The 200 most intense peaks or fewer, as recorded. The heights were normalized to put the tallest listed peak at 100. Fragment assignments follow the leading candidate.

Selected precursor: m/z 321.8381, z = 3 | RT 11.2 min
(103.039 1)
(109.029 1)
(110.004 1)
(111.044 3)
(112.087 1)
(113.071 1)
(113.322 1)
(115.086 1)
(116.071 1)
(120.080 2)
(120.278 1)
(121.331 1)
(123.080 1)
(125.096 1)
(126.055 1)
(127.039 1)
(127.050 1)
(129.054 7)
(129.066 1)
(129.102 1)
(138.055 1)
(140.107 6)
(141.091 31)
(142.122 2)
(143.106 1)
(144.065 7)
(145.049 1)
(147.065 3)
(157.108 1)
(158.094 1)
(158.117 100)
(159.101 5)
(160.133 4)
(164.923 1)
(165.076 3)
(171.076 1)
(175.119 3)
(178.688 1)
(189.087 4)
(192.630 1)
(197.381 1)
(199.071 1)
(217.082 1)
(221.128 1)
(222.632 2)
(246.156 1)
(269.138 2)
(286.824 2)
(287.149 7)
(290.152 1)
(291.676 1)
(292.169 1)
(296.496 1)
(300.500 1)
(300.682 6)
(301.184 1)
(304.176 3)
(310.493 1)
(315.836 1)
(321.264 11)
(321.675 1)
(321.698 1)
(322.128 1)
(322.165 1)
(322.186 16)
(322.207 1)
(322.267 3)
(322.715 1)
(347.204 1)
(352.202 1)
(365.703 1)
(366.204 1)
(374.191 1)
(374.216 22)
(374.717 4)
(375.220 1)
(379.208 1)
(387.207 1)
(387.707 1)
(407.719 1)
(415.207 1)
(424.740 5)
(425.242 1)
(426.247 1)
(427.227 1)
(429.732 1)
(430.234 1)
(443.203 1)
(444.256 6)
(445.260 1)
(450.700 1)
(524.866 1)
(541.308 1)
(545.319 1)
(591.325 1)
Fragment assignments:
mz,ion
374.216,y6++
300.682,y5++
444.256,y4+
424.740,y7++
374.717,y6++ isotope
189.087,a2+
175.119,y1+
120.080,imm F
222.632,y4++
301.184,y5++ isotope
425.242,y7++ isotope
347.204,y3+
246.156,y2+
217.082,b2+
445.260,y4+ isotope
365.703,y6-NH3++
292.169,y5-NH3++
112.087,imm R-NH3
375.220,y6++ 2nd isotope
291.676,y5-H2O++
158.094,y1-NH3+
426.247,y4-H2O+
366.204,y6-NH3++ isotope
427.227,y4-NH3+
199.071,b2-H2O+
315.836,p-H2O+++
157.108,y1-H2O+
Proposed sequence: DTFRPTAR
Conf.: 0.99
Modified residues: none; Molecular formula: C41H66N14O13; Precursor mass error: -0.9 ppm; Backbone bonds with an ion: 7 of 7; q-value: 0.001; Source protein: Mediator of RNA polymerase II transcription subunit 23 (MED23, Q9ULK4); Protein positions: 210-217; Species: Homo sapiens; Precursor neutral mass: 962.492 Da; Order not shown by the fragments: none

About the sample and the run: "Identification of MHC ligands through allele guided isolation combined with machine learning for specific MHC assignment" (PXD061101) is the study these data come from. Source organism: Homo sapiens. Sample conditions: strain: LP-1; material: cell line MHC class I immunopeptides; extract: 50% acetonitrile C18 elution. No protease was used to prepare these peptides. Spectra from Q Exactive, fragmentation method HCD.